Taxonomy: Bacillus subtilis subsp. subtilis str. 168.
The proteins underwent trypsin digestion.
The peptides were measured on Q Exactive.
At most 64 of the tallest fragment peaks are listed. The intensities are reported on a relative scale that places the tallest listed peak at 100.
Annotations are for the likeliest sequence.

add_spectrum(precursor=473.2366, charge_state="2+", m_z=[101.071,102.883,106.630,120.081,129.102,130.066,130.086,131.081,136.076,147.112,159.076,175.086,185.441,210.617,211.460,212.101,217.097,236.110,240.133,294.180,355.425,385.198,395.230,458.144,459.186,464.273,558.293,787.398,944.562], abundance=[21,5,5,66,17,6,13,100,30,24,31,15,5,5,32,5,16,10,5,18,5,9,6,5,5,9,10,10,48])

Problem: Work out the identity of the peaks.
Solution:
* 131.081 = a2
* 120.081 = imm F
* 159.076 = b2
* 136.076 = imm Y
* 147.112 = y1
* 101.071 = imm Q
* 294.180 = y2
* 129.102 = y1-H2O
* 130.086 = y1-NH3
* 558.293 = y4
* 787.398 = y6
* 385.198 = y6-H2O^2+
* 395.230 = y3

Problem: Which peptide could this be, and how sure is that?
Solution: SAQTYTFK (99%)

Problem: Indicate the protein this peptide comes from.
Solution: Dihydrolipoyl dehydrogenase (pdhD, P21880), residues 134 to 141.

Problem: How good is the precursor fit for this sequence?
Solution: The computed m/z is 473.2374; the error is therefore -1.8 ppm.

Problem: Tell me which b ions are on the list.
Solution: b2.